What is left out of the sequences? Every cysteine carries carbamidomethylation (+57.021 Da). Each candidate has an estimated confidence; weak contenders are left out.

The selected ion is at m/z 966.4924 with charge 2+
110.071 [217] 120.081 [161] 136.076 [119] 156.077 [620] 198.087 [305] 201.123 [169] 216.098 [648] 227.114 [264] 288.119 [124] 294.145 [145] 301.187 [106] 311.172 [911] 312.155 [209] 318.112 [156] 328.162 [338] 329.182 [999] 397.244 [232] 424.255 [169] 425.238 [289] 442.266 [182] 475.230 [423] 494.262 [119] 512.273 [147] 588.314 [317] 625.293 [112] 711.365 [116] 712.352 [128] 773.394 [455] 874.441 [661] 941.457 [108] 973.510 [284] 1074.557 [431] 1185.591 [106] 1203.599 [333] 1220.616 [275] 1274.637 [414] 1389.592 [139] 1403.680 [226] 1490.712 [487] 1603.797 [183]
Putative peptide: QSIISEAETVTGQLFTAH (confidence 0.99)
Modifications: none; Molecular formula: C84H134N22O30; Matched intensity: 89%; Cleavages seen: 15 of 17; Precursor neutral mass: 1930.970 Da; Termini: one end was not made by the enzyme; Residues the ladder does not order: Q1-S2, G12-Q13
Assignments:
immonium H: 110.071
immonium F: 120.081
y1: 156.077
b2-H2O: 198.087
int SI: 201.123
b2: 216.098
y2: 227.114
int SEA: 288.119
a3: 301.187
b3-H2O: 311.172
b3-NH3: 312.155
y3: 328.162
b3: 329.182
b4-H2O: 424.255
b4-NH3: 425.238
b4: 442.266
y4: 475.230
b5-NH3: 512.273
y5: 588.314
b7-H2O: 711.365
b7-NH3: 712.352
y7: 773.394
y8: 874.441
b9-H2O: 941.457
y9: 973.510
y10: 1074.557
y11-H2O: 1185.591
y11: 1203.599
y12: 1274.637
y13: 1403.680
y14: 1490.712
y15: 1603.797

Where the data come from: Proteins were subjected to digestion with trypsin. Fragmentation by HCD; spectra measured on Orbitrap Exploris 480.